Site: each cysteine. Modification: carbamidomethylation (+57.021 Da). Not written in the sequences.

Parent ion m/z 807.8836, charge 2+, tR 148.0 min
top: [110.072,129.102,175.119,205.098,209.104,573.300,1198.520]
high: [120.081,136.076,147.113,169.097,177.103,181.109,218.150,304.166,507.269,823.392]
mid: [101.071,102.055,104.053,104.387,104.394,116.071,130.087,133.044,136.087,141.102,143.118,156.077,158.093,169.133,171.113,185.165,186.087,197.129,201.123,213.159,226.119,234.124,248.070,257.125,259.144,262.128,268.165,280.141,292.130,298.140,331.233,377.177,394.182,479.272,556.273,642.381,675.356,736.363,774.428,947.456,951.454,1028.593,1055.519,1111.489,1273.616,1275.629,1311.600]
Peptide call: GFVLSCQSYPVSDR
Posterior probability: 99%
Modified residues: only the fixed ones
Formula: C70H107N19O23S
Monoisotopic mass: 1613.7508 Da
Error: +1.1 ppm
Intensity explained: 41%
Cleavages seen: 10 of 13
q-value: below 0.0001
Protein match: Phenylacetate-CoA oxygenase/reductase, PaaK subunit (paaK, A0ABR4R9K5)
Position in protein: 340-353
Taxon: Bordetella bronchiseptica
Precursor neutral mass: 1613.753 Da
Residues whose order the peaks leave open: G1-F2, P10-V11, S12-D13
Fragment annotation:
101.071: immonium Q
120.081: immonium F
133.044: immonium C(cam)
136.076: immonium Y
158.093: y1-NH3
175.119: y1
177.103: a2
205.098: b2
304.166: b3
377.177: y3
556.273: y5-NH3
573.300: y5
736.363: y6
823.392: y7
951.454: y8
1111.489: y9
1198.520: y10
1311.600: y11

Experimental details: Sample source (organism): Bordetella bronchiseptica. Sample details: material: cells; medium: Stainer-Scholte medium. The protease used was trypsin. MS instrument: Q Exactive.